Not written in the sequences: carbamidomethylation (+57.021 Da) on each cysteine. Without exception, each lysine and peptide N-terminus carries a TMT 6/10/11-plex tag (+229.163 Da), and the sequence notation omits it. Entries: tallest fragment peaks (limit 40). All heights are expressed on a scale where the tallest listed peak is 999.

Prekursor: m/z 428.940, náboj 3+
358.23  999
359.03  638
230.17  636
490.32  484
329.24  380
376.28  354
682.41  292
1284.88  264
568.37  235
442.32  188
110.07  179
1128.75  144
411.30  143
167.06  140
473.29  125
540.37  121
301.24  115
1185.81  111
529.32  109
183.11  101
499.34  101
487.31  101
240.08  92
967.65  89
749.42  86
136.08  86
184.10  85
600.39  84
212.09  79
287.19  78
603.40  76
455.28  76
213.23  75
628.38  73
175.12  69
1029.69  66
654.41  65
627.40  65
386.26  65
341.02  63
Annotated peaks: 358.23: b2 | 230.17: tag ion | 490.32: y2 | 376.28: y1 | 682.41: b5 | 568.37: b4 | 473.29: y2-NH3 | 540.37: a4 | 287.19: b1 | 603.40: y3 | 455.28: b3 | 654.41: a5
Peptide: GAPLNINK [confident]
Modified residues: only the fixed ones; Elemental formula: C52[13C]8H103N13[15N]2O15; Calculated mass: 1283.7967 Da; Cleavages seen: 7 of 7; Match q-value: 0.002; From protein: TBC1 domain family member 5 (TBC1D5, Q92609); Residues: 449-456; Neutral mass: 1283.798 Da; Order not fixed by the main ion series: none

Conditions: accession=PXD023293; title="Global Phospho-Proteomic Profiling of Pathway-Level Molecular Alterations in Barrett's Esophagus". The specimen is from Homo sapiens. Sample details: material: esophageal biopsy; multiplexed: Barrett's esophagus, paired adjacent normal and non-Barrett's control biopsies. enzyme=trypsin. What were the spectra measured on? Q Exactive HF-X. Peaks come from MaxQuant's processed lists, in which most multiply charged fragments are given as 1+.